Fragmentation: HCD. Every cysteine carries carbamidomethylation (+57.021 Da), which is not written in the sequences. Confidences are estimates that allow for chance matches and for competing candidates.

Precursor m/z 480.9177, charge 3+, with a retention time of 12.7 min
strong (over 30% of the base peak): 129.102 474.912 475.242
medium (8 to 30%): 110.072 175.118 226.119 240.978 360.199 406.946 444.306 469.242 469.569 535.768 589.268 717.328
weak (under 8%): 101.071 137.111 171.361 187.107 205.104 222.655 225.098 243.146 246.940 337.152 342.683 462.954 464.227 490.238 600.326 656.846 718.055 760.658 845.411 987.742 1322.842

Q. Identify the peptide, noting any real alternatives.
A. QNKPQKQNDGQR (0.99)

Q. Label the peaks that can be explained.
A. {"a1": 101.07, "y1": 175.12, "b2-H2O": 225.10, "b4-NH3++": 226.12, "int. NK": 243.15, "y3": 360.20, "prec-H2O+++": 474.91, "prec-NH3+++": 475.24, "y9++": 535.77, "y5": 589.27, "y11++": 656.85, "y6": 717.33, "y7": 845.41}

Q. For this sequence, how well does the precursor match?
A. Theory gives m/z 480.9149; the error is then +5.8 ppm.

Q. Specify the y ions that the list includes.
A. y1, y3, y5, y6, y7, y9 and y11.